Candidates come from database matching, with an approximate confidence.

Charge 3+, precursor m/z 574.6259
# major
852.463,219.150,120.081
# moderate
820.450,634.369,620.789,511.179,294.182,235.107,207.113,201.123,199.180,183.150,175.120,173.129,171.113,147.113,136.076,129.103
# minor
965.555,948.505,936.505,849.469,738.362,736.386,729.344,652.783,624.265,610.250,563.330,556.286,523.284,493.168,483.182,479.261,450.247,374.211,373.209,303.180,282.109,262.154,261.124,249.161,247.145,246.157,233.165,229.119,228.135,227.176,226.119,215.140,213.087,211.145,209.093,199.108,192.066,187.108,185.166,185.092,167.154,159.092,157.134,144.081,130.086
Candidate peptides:
1. FVEEDHIPYINAFK [0.90]
Mods: none | Formula: C82H116N18O23 | Monoisotopic mass: 1720.8461 Da | Bond coverage: 6 of 13 | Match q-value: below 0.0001 | Protein match: TATA box-binding protein-associated factor RNA polymerase I subunit B (Taf1b, P97358) | Protein positions: 235-248 | Species: Mus musculus | Precursor neutral mass: 1720.856 Da
Fragment ions: immonium F at 120.081, y(1)-H2O at 129.103, y(1)-NH3 at 130.086, immonium Y at 136.076, y(1) at 147.113, a(2) at 219.150, b(2) at 247.145, y(2) at 294.182, int. IPY at 374.211, y(4) at 479.261, int. EEDH at 511.179, y(12)^2 at 738.362, y(7) at 852.463, y(8) at 965.555

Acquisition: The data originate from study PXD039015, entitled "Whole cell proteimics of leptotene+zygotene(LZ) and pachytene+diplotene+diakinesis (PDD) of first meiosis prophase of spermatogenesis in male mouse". Biological source: Mus musculus. Enzyme: trypsin. These are HCD spectra acquired on Q Exactive Plus.